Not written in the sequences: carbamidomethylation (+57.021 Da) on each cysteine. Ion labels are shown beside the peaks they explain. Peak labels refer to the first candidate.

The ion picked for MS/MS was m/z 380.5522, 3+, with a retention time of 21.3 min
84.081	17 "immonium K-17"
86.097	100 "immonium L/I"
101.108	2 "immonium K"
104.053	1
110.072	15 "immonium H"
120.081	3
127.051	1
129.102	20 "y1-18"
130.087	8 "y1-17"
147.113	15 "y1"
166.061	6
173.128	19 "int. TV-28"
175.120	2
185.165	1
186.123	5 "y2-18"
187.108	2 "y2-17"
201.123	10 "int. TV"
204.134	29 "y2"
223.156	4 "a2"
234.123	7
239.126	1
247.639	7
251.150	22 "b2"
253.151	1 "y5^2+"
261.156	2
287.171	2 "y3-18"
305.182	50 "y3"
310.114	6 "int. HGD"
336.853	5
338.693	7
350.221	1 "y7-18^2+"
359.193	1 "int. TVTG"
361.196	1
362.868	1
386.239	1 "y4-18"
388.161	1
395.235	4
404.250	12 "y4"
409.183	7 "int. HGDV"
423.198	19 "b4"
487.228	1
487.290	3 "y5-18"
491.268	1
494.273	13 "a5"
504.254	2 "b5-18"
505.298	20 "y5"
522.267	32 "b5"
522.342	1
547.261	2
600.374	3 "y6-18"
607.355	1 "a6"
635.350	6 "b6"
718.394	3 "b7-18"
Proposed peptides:
1. LHGDVLTVTGK (very high, 99%)
Mods: none
Calculated mass: 1138.6346 Da
Matched intensity: 89%
Source protein: D-xylonate dehydratase (xylD, Q9A9Z2)
Protein positions: 346-356
Order not shown by the fragments: L1-H2, G3-D4

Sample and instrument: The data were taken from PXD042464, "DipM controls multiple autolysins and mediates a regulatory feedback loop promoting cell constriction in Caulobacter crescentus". The sample analysed here came from Caulobacter vibrioides. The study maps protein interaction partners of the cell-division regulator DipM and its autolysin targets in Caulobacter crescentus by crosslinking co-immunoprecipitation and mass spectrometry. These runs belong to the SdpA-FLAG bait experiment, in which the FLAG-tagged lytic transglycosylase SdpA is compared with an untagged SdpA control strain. Proteolytic enzyme: trypsin. Spectra were acquired by HCD fragmentation; the instrument was Q Exactive Plus.